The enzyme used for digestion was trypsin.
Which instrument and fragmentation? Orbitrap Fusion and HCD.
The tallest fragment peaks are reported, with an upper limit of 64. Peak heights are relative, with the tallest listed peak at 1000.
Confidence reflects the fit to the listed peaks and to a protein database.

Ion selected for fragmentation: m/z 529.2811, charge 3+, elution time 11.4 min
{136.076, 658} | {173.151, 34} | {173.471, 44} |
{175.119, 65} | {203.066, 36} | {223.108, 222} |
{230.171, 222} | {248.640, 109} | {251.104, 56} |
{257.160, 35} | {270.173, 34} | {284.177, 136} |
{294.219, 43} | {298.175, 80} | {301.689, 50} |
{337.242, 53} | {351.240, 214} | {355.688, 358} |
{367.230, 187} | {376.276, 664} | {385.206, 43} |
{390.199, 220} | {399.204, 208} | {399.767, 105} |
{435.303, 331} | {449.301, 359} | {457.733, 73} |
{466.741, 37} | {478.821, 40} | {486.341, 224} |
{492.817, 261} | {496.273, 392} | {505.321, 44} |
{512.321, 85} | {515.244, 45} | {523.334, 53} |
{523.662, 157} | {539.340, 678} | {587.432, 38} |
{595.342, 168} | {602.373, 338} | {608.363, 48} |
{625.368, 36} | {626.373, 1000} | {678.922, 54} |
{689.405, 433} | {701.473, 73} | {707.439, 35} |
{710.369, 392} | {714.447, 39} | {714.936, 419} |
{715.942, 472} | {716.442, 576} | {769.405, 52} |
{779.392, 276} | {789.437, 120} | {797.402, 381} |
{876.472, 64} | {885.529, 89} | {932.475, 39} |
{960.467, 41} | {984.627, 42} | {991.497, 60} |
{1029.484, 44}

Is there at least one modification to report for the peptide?
The answer is yes: a TMT 6/10/11-plex tag on the N-terminus and a TMT 6/10/11-plex tag on K9.

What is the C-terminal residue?
Lysine (K)

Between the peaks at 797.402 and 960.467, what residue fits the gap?
Peak-to-peak difference 163.065; matches tyrosine (Y), residue mass 163.063.

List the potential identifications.
[+229.1629]-HEVDSYSYK[+229.1629]
Probability correct: 0.99

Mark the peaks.
- y(3), 626.373
- y(2), 539.340
- y(1), 376.276
- imm Y, 136.076
- b(4), 710.369
- b(2), 496.273
- b(5), 797.402
- b(4)(2+), 355.688
- b(5)-H2O, 779.392
- int(SY-CO), 223.108
- tag ion, 230.171
- b(5)-H2O(2+), 390.199
- b(5)(2+), 399.204
- b(1), 367.230
- b(3), 595.342
- y(4), 789.437
- b(2)(2+), 248.640
- b(3)(2+), 298.175
- y(5), 876.472
- y(6), 991.497
- int(SY), 251.104
- a(5), 769.405
- y(3)-H2O, 608.363
- b(7)-H2O(2+), 515.244
- b(7)-H2O, 1029.484
- b(6), 960.467
- a(6), 932.475
- int(DS), 203.066
- y(2)(2+), 270.173
Looks chimeric with: [+229.1629]-K[+229.1629]NPVSPEK[+229.1629] [z=3] - y(2) 505.321, y(3) 602.373, y(4) 689.405, b(2) 701.473, y(6) 885.529, b(5) 984.627